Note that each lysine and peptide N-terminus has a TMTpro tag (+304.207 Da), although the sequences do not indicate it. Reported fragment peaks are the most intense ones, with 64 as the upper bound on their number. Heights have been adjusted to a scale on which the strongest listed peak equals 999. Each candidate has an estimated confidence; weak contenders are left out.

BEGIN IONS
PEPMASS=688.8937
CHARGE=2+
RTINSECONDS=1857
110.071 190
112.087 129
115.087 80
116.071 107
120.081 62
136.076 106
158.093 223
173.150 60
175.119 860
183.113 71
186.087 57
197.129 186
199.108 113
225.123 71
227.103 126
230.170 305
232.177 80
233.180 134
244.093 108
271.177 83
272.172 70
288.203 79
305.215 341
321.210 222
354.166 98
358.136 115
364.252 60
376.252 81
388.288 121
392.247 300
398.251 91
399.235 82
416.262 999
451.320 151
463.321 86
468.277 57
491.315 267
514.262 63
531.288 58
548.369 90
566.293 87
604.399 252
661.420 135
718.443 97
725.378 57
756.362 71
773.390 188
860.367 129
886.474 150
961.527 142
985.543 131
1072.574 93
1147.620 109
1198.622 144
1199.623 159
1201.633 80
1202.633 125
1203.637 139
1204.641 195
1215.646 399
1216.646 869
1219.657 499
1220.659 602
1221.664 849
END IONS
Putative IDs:
  SVLGGQDQLR (prob. 0.99)
PTMs: only the fixed ones | Molecular formula: C52[13C]7H102N16[15N]2O19 | Explained intensity: 41% | Cleavages seen: 9 of 9 | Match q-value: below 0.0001 | Source protein: WD repeat-containing protein 18 (WDR18, Q9BV38) | Observed mass: 1375.773 Da | Order not shown by the fragments: none
Fragment annotation: 112.087: imm R-NH3 | 158.093: y1-NH3 | 175.119: y1 | 271.177: y2-NH3 | 288.203: y2 | 305.215: tag ion | 358.136: int(GGQD) | 364.252: a1 | 392.247: b1 | 398.251: y3-H2O | 399.235: y3-NH3 | 416.262: y3 | 463.321: a2 | 491.315: b2 | 514.262: y4-NH3 | 531.288: y4 | 604.399: b3 | 661.420: b4 | 718.443: b5 | 756.362: y7-NH3 | 773.390: y7 | 886.474: y8 | 961.527: b7 | 985.543: y9

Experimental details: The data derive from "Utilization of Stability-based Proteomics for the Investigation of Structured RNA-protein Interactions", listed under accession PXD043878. Source organism: Homo sapiens. Proteolysis: trypsin. Tandem mass spectra were obtained on Orbitrap Exploris 480 by means of HCD fragmentation.